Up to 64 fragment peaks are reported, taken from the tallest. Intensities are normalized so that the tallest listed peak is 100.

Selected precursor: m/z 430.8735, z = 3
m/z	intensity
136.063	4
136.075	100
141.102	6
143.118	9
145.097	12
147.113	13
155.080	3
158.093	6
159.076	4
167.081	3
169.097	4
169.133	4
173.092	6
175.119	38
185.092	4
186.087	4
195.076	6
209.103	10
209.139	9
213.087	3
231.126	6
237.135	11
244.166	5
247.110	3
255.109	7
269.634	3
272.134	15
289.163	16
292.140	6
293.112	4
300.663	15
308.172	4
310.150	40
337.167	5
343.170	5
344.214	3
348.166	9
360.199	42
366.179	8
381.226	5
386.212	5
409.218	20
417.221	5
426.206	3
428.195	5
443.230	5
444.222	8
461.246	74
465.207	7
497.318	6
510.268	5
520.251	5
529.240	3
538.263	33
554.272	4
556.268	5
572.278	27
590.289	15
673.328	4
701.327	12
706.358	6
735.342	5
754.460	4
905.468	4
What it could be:
  TAHVEYETANR	0.99
Bonds covered: 9 of 10
Protein: Elongation factor Tu (tuf1, Q1LI13)
Protein positions: 65-75
Taxon: Cupriavidus metallidurans
Assigned peaks:
- immonium Y, 136.075
- a2, 145.097
- b2-H2O, 155.080
- y1-NH3, 158.093
- b2, 173.092
- y1, 175.119
- internal AN, 186.087
- internal AH, 209.103
- internal HV-CO, 209.139
- y4²⁺, 231.126
- internal HV, 237.135
- b5²⁺, 269.634
- y2-NH3, 272.134
- y2, 289.163
- b3-H2O, 292.140
- internal EY, 293.112
- internal AHV, 308.172
- b3, 310.150
- y3-NH3, 343.170
- internal HVE-H2O, 348.166
- y3, 360.199
- internal HVE, 366.179
- a4, 381.226
- b4, 409.218
- y4-NH3, 444.222
- y4, 461.246
- a5, 510.268
- b5-H2O, 520.251
- internal HVEY, 529.240
- b5, 538.263
- y5-H2O, 572.278
- y5, 590.289
- a6, 673.328
- b6, 701.327
- y6-H2O, 735.342

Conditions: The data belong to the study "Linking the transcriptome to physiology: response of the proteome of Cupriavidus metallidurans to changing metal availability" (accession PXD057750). The sample comes from Cupriavidus metallidurans CH34. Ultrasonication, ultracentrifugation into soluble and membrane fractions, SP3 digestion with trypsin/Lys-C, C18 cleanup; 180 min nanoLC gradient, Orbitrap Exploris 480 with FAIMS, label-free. Recorded for this sample: medium: Tris-buffered mineral salt medium with sodium gluconate. The enzyme used for digestion was trypsin. Peptides were fragmented with HCD and the spectra were recorded on Orbitrap Exploris 480.